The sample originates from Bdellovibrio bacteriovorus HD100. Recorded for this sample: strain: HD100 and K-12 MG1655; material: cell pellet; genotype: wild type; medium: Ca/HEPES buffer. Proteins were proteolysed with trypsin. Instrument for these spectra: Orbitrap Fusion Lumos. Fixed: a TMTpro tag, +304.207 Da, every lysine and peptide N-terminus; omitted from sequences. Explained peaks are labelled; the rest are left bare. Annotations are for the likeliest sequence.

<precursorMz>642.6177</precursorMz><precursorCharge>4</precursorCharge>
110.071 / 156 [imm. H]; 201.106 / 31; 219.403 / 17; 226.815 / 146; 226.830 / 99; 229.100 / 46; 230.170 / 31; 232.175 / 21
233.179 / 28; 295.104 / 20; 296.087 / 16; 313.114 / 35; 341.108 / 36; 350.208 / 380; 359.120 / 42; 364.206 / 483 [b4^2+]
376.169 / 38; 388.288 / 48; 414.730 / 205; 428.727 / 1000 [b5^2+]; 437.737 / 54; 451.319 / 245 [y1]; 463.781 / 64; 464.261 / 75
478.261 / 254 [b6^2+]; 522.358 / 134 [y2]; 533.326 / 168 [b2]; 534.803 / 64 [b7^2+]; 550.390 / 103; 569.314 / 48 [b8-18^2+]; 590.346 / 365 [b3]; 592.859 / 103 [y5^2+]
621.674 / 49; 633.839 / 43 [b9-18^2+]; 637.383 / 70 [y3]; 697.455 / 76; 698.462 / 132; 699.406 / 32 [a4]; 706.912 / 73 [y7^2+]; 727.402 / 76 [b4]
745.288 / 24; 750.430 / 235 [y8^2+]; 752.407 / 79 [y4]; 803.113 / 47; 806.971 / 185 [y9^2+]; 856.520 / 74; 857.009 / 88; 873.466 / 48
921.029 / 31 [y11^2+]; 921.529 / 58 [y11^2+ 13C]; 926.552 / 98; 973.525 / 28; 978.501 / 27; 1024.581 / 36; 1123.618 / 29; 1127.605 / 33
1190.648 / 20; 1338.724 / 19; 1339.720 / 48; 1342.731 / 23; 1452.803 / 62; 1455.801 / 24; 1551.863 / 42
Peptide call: LDGHEVLSEVKDDAK (prob. 99%)
Modifications: only the fixed ones | Elemental formula: C94[13C]21H190N22[15N]6O36 | Calculated monoisotopic mass: 2566.4424 Da | Mass error: -0.3 ppm | Cleavages seen: 12 of 14 | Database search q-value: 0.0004 | Protein: Response regulator (Bd3649, Q6MHA3) | Location: 64-78 | Observed mass: 2566.442 Da | Order not shown by the fragments: L1-D2, E9-V10